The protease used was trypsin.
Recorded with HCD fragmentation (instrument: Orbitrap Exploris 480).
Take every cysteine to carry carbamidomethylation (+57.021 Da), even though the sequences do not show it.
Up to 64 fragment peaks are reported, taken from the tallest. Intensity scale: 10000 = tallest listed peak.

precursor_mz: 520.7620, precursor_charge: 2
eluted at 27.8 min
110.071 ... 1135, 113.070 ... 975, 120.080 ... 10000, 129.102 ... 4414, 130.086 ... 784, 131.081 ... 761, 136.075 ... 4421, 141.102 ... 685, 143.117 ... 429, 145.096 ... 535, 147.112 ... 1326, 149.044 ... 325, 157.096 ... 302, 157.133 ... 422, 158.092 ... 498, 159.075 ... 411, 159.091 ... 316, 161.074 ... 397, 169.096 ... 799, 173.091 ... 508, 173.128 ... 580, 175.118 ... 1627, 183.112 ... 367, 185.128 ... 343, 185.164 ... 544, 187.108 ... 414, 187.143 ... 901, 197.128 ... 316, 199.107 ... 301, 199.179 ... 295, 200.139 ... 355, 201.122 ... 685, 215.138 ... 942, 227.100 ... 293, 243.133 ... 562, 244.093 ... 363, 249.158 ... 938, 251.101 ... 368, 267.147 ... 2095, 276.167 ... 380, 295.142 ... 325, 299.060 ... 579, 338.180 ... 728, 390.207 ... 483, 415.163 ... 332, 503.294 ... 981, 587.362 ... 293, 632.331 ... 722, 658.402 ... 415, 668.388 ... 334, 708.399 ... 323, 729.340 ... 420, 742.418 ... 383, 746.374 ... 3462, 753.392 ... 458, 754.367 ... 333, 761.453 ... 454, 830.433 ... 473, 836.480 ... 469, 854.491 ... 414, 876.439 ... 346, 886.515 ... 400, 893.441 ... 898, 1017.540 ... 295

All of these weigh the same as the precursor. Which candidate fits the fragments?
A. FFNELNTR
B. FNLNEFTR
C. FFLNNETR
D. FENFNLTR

A; FFNELNTR.

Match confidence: 0.99
Peaks accounted for:
120.080 imm F
158.092 y1-NH3+
175.118 y1+
267.147 a2+
276.167 y2+
295.142 b2+
390.207 y3+
503.294 y4+
632.331 y5+
746.374 y6+
893.441 y7+